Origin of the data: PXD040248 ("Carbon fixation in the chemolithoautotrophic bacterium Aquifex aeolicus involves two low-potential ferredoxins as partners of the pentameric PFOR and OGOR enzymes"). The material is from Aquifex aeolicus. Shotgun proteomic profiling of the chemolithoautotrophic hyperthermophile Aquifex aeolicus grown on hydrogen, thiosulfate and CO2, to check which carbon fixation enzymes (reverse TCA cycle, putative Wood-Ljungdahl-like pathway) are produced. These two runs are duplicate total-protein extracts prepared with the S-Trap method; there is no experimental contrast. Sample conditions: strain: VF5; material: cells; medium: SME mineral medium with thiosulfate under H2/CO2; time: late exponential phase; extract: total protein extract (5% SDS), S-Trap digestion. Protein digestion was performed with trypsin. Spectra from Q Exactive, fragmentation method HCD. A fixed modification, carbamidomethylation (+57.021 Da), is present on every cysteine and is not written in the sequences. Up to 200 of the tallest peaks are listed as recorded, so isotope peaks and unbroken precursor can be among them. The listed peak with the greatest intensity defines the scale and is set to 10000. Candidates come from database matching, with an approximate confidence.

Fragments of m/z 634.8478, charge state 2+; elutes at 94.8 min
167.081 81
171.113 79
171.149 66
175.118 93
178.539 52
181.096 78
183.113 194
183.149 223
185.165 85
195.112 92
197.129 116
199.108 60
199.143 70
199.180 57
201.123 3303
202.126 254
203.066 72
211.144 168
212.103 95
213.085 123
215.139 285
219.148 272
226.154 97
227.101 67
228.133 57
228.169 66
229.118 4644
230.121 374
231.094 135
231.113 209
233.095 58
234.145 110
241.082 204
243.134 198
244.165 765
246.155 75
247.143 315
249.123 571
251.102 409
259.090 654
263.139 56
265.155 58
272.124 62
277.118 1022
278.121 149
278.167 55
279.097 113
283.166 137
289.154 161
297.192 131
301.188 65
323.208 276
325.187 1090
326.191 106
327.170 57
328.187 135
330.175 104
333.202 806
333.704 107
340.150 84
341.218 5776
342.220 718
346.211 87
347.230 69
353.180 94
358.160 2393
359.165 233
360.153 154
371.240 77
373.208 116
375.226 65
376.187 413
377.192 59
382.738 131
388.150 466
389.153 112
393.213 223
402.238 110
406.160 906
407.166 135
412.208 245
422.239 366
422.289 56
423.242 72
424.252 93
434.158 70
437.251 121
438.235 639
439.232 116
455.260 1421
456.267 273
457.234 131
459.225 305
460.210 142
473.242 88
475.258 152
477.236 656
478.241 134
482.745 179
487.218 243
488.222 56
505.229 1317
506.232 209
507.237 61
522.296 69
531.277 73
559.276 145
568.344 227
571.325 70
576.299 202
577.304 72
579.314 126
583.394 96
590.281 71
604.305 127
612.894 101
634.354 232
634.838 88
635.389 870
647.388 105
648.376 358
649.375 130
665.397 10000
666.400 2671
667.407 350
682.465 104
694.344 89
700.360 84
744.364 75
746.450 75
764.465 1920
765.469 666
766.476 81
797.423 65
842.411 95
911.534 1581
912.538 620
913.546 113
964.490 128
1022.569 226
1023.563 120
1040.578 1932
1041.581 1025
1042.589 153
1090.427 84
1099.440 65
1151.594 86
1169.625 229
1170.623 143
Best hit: VEEFVPINPPK
Posterior probability: 99%
Precursor error: -0.2 ppm
Share of listed intensity explained: 85%
Protein match: Cysteine--tRNA ligase (cysS, O67163)
Residues: 13-23
Measured neutral mass: 1267.681 Da
Residues whose order the peaks leave open: P10-K11
Marked peaks:
* 244.165 = y_2
* 341.218 = y_3
* 455.260 = y_4
* 568.344 = y_5
* 665.397 = y_6
* 333.202 = y_6++
* 764.465 = y_7
* 382.738 = y_7++
* 911.534 = y_8
* 1040.578 = y_9
* 1169.625 = y_10
* 229.118 = b_2
* 358.160 = b_3
* 505.229 = b_4
* 226.154 = y_2-H2O
* 323.208 = y_3-H2O
* 437.251 = y_4-H2O
* 438.235 = y_4-NH3
* 648.376 = y_6-NH3
* 1022.569 = y_9-H2O
* 340.150 = b_3-H2O
* 487.218 = b_4-H2O
* 201.123 = a_2
* 477.236 = a_4
* 183.149 = internal PI-CO
* 195.112 = internal PP
* 197.129 = internal VP
* 211.144 = internal PI
* 212.103 = internal NP
* 219.148 = internal FV-CO
* 228.133 = internal IN
* 241.082 = internal EE-H2O
* 247.143 = internal FV
* 249.123 = internal EF-CO
* 259.090 = internal EE
* 277.118 = internal EF
* 325.187 = internal PIN
* 376.187 = internal EFV
* 388.150 = internal EEF-H2O
* 406.160 = internal EEF
* 422.239 = internal PINP
* 424.252 = internal VPIN
* 473.242 = internal EFVP
* 202.126 = a_2 13C
* 230.121 = b_2 13C
* 278.121 = internal EF 13C
* 326.191 = internal PIN 13C
* 333.704 = y_6++ 13C
* 342.220 = y_3 13C
* 359.165 = b_3 13C
* 377.192 = internal EFV 13C
* 389.153 = internal EEF-H2O 13C
* 407.166 = internal EEF 13C
* 423.242 = internal PINP 13C
* 456.267 = y_4 13C
* 478.241 = a_4 13C
* 488.222 = b_4-H2O 13C
* 506.232 = b_4 13C
* 507.237 = b_4 13C2
* 649.375 = y_6-NH3 13C
* 666.400 = y_6 13C
* 667.407 = y_6 13C2
* 765.469 = y_7 13C
* 766.476 = y_7 13C2
* 912.538 = y_8 13C
* 913.546 = y_8 13C2
* 1041.581 = y_9 13C
* 1042.589 = y_9 13C2
* 1170.623 = y_10 13C